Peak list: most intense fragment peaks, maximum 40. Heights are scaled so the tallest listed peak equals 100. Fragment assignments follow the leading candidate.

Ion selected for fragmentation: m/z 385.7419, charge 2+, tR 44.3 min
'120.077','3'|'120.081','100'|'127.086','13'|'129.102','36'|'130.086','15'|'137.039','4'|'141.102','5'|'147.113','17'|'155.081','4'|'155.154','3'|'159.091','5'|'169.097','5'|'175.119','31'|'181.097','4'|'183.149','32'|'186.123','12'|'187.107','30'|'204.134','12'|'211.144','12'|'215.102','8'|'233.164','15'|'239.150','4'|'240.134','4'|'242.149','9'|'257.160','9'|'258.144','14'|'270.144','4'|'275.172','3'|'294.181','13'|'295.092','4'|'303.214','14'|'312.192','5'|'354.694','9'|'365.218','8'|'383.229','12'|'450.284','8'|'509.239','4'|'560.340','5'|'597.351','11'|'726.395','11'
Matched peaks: 129.10 y1-H2O | 147.11 y1 | 130.09 y1-NH3 | 258.14 y2-NH3 | 383.23 b4 | 257.16 y2-H2O | 242.15 a3 | 365.22 b4-H2O | 169.10 b2 | 141.10 a2 | 270.14 b3 | 275.17 y2
Peptide candidates:
1. APTLLQK (90%)
Chemical formula: C35H63N9O10
Theoretical neutral mass: 769.4698 Da
Precursor error: -0.7 ppm
Intensity explained: 26%
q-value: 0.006
Residues the ladder does not order: A1-P2

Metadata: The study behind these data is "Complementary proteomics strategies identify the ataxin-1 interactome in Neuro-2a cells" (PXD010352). Source organism: Mus musculus. Sample conditions: strain: Neuro-2a; material: cell lysate pulldown; genotype: GFP-ataxin-1[85Q] expression; treatment: arsenite; dose: 300 uM; time: 1 h arsenite after 24 h transfection; extract: GFP-trap pulldown. The enzyme used for digestion was trypsin. Measurements were performed with Q Exactive as the instrument.